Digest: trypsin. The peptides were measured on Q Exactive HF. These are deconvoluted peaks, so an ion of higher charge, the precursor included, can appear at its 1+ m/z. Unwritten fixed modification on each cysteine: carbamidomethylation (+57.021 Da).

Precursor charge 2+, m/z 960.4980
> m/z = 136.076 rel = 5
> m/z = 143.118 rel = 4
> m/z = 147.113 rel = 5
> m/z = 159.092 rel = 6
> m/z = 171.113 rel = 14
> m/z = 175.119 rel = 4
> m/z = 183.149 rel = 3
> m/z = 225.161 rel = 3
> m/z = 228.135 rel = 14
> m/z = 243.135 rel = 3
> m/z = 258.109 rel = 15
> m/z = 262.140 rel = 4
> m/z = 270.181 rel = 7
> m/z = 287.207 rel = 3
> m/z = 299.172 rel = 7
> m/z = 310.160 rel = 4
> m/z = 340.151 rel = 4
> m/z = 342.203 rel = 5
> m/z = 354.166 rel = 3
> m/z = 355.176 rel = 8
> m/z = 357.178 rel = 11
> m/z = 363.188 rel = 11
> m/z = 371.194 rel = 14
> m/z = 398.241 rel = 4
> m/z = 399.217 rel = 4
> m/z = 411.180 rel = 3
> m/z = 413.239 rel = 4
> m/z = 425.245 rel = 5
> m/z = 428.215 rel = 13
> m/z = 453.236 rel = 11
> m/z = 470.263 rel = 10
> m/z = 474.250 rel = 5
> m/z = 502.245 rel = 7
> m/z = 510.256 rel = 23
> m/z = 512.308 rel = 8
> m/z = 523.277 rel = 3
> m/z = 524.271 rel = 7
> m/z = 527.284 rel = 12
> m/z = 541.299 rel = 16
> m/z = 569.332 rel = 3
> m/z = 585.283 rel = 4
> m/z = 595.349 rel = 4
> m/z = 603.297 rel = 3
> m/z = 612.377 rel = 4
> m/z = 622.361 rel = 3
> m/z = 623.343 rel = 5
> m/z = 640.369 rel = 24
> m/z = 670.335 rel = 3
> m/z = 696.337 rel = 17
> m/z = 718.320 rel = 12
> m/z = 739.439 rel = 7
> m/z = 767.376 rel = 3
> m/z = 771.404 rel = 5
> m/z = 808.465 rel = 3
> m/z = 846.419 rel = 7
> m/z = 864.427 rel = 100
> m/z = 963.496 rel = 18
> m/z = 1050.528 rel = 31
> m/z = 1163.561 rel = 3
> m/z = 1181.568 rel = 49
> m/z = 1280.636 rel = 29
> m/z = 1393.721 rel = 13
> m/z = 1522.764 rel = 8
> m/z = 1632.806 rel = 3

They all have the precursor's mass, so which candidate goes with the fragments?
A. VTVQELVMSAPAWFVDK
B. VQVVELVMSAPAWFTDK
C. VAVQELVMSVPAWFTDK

Final answer: C, VAVQELVMSVPAWFTDK.

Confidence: 99%
Fragment matches:
m/z 147.113: y1
m/z 262.140: y2
m/z 363.188: y3
m/z 510.256: y4
m/z 696.337: y5
m/z 767.376: y6
m/z 864.427: y7
m/z 963.496: y8
m/z 1050.528: y9
m/z 1181.568: y10
m/z 1280.636: y11
m/z 1393.721: y12
m/z 1522.764: y13
m/z 171.113: b2
m/z 270.181: b3
m/z 398.241: b4
m/z 527.284: b5
m/z 640.369: b6
m/z 739.439: b7
m/z 846.419: y7-H2O
m/z 1163.561: y10-H2O
m/z 1632.806: y14-H2O
m/z 622.361: b6-H2O
m/z 623.343: b6-NH3
m/z 143.118: a2
m/z 612.377: a6
m/z 228.135: VQ internal
m/z 243.135: EL internal
m/z 258.109: QE internal
m/z 299.172: AVQ internal
m/z 342.203: ELV internal
m/z 355.176: PAW internal
m/z 357.178: VQE internal
m/z 371.194: QEL internal
m/z 428.215: AVQE internal
m/z 470.263: VQEL internal
m/z 502.245: PAWF internal
m/z 603.297: PAWFT internal
m/z 718.320: PAWFTD internal
m/z 159.092: W immonium